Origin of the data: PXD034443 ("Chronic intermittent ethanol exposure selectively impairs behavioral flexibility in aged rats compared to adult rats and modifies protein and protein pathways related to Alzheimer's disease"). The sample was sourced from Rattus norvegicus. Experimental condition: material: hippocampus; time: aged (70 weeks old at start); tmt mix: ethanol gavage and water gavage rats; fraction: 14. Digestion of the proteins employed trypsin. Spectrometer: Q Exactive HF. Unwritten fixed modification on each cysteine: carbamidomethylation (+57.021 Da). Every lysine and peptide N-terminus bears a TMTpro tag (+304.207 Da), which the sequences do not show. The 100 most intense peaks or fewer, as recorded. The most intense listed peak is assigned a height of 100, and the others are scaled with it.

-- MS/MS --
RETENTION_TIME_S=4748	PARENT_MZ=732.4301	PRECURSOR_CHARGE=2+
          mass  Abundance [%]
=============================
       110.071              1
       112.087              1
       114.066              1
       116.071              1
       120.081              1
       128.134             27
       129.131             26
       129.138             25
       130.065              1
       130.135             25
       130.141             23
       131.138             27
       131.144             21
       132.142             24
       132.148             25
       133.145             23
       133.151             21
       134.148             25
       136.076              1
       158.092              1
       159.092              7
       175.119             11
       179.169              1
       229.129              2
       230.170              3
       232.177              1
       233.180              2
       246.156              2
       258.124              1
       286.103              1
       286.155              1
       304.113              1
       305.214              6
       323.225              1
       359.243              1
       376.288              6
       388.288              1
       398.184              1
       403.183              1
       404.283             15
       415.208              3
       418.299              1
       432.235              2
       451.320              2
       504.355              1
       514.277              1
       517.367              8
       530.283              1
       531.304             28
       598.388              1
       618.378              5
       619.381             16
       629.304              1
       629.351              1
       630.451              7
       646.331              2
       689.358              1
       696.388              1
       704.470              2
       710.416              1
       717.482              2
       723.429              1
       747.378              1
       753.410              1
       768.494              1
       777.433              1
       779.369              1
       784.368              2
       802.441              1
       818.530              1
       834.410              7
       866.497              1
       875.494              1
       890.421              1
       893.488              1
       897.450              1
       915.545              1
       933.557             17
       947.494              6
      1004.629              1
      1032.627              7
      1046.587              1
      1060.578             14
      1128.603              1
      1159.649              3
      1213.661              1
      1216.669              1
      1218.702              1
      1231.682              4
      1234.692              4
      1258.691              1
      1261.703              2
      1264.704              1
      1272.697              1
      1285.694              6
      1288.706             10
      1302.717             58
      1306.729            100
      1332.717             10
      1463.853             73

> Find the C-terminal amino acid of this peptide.
Arginine (R).

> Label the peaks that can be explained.
112.087 imm. R-17, 128.134 tag reporter, 129.131 tag reporter, 129.138 tag reporter, 130.135 tag reporter, 130.141 tag reporter, 131.138 tag reporter, 131.144 tag reporter, 132.142 tag reporter, 132.148 tag reporter, 133.145 tag reporter, 133.151 tag reporter, 134.148 tag reporter, 158.092 y1-17, 159.092 imm. W, 175.119 y1, 229.129 y2-17, 246.156 y2, 286.103 internal STD-18, 304.113 internal STD, 305.214 whole tag, 376.288 a1, 403.183 internal STDV, 404.283 b1, 415.208 y3-17, 432.235 y3, 514.277 y4-17, 517.367 b2, 531.304 y4, 629.304 y5-17, 630.451 b3, 646.331 y5, 717.482 b4, 723.429 precursor-18^2+, 747.378 y6, 818.530 b5, 834.410 y7, 915.545 b6-18, 933.557 b6, 947.494 y8, 1004.629 a7, 1032.627 b7, 1060.578 y9, 1218.702 b8, 1463.853 precursor

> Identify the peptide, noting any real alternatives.
VLISTDVWAR - firm, 99%

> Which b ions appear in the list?
b1, b2, b3, b4, b5, b6, b7 and b8.

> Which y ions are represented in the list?
y1, y2, y3, y4, y5, y6, y7, y8 and y9.